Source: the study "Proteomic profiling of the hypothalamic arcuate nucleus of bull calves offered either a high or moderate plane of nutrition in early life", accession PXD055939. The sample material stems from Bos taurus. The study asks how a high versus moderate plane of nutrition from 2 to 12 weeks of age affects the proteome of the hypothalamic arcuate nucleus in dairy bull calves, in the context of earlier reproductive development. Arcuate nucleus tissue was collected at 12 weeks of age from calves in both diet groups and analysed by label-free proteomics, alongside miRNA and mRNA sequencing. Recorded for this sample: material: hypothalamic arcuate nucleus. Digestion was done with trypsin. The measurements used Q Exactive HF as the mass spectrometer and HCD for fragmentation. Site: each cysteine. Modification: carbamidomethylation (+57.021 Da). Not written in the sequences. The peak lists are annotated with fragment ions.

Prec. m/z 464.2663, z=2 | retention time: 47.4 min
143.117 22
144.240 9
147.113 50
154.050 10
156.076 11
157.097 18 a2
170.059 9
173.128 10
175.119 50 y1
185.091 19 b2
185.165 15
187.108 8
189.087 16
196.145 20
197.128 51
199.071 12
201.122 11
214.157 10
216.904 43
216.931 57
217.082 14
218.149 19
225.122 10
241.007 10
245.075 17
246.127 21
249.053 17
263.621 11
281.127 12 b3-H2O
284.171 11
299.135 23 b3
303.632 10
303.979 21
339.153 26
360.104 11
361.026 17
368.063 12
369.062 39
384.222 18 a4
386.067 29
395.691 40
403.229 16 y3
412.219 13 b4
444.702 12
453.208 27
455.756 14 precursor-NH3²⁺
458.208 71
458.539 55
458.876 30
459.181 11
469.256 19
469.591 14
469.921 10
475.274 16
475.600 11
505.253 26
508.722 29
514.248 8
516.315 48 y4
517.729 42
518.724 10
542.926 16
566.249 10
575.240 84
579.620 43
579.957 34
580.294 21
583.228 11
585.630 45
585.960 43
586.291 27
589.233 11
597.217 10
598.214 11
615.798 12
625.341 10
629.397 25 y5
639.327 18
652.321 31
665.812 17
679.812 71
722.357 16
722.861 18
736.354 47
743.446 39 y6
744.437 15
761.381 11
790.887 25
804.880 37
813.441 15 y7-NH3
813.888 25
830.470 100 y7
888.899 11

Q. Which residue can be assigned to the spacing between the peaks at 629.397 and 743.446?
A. Between the peaks lies a gap of 114.049, matching asparagine (N), for which the residue mass is 114.043.

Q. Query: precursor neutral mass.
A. 926.518 Da, obtained as 2 × (m/z − 1.00728).

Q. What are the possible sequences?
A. PSNILLDR (firm, 99%)